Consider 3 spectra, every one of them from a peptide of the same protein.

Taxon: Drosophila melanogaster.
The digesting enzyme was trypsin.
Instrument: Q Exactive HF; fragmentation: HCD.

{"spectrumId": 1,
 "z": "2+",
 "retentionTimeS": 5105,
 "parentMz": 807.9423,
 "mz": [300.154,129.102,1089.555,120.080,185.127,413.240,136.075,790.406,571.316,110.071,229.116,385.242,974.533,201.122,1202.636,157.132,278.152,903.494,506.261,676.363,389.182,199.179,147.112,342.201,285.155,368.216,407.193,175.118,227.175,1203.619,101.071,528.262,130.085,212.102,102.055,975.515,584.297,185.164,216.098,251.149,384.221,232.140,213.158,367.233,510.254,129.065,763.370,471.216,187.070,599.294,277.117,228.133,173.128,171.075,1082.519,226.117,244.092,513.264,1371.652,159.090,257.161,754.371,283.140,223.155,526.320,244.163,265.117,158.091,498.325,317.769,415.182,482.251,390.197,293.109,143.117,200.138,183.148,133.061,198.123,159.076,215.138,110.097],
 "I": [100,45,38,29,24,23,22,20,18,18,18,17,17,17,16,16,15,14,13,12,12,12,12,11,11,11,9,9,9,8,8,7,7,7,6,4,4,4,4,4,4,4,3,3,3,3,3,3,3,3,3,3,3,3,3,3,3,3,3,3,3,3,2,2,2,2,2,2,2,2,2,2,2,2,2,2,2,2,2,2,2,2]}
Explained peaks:
mz,ion
147.112,y1
278.152,y2
407.193,y3
506.261,y4
676.363,y6
790.406,y7
903.494,y8
974.533,y9
1089.555,y10
1202.636,y11
185.127,b2
300.154,b3
413.240,b4
526.320,b5
129.102,y1-H2O
130.085,y1-NH3
389.182,y3-H2O
157.132,a2
385.242,a4
498.325,a5
159.076,int AD-CO
185.164,int LV-CO
187.070,int AD
199.179,int LL-CO
200.138,int IN-CO
201.122,int DL-CO
213.158,int LV
227.175,int LL
228.133,int IN
229.116,int DL
285.155,int ING
342.201,int DLL
384.221,int NGLV
102.055,imm. E
Best hit: LADLLDAINGLVEMK, probability 99%

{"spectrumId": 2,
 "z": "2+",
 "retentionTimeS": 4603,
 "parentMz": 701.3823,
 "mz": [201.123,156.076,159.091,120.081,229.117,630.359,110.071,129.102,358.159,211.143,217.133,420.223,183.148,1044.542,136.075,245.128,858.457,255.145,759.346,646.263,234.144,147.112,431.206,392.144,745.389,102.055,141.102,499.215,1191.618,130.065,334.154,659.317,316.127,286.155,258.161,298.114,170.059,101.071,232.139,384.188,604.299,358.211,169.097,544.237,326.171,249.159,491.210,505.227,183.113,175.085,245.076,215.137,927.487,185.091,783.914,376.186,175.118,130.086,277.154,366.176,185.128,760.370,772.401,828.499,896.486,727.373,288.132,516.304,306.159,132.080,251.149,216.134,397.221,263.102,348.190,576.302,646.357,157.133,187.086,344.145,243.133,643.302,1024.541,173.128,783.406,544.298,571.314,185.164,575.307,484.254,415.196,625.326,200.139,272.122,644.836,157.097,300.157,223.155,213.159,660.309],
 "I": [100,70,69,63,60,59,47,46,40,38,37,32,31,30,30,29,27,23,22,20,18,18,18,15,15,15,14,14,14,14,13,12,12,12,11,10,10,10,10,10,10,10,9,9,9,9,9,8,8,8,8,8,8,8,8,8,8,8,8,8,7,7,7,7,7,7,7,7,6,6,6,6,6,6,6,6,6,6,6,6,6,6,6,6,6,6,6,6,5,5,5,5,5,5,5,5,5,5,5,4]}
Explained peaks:
mz,ion
147.112,y1
234.144,y2
420.223,y3
630.359,y5
745.389,y6
1044.542,y8
1191.618,y9
644.836,y10 2+
211.143,b2
358.211,b3
772.401,b6
129.102,y1-H2O
130.086,y1-NH3
216.134,y2-H2O
727.373,y6-H2O
183.148,a2
326.171,int IDP
397.221,int PIW
415.196,int WID
431.206,int PFW
484.254,int PIWS
659.317,int PFWID
120.081,imm. F
159.091,imm. W
Best hit: LPFWIDPIWSK, probability 99%

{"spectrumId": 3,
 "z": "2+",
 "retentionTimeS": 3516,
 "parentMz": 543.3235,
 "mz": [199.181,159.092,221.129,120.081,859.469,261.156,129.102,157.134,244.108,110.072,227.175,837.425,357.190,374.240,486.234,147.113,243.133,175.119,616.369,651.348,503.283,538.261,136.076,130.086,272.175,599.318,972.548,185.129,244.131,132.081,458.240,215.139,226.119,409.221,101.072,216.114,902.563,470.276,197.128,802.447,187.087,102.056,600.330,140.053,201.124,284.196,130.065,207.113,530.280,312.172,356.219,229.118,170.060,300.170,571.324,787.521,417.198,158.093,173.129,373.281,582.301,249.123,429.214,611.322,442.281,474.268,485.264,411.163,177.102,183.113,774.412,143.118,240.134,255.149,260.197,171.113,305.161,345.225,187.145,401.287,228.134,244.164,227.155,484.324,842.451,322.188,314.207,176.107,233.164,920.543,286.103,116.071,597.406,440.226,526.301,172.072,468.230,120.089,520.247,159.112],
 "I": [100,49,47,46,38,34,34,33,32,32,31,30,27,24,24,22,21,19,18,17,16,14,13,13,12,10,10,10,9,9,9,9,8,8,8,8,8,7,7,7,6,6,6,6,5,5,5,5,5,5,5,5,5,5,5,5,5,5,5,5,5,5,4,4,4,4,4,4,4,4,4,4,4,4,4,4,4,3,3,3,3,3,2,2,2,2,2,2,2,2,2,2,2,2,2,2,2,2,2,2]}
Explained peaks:
mz,ion
147.113,y1
261.156,y2
374.240,y3
503.283,y4
616.369,y5
802.447,y6
859.469,y7
972.548,y8
227.175,b2
284.196,b3
470.276,b4
129.102,y1-H2O
130.086,y1-NH3
244.131,y2-NH3
300.170,y5-NH3 2+
199.181,a2
442.281,a4
356.219,int LEI
357.190,int LGW
429.214,int WLE
486.234,int GWLE
102.056,imm. E
159.092,imm. W
Best hit: ILGWLEINK, probability 99%
Probably co-isolated: TFWIESFR, 2+, precursor 543.28. Ions: y1 175.119, b2 249.123, y2 322.188, y3 409.221, y4 538.261, y5 651.348, y6 837.425

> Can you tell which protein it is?
Meiosis regulator and mRNA stability factor 1, isoform D (Marf1, Q7KWG9).

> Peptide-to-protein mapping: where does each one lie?
ILGWLEINK (516-524), LADLLDAINGLVEMK (769-783), LPFWIDPIWSK (1242-1252).

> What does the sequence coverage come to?
They account for 35 of the protein's 1305 residues (3%).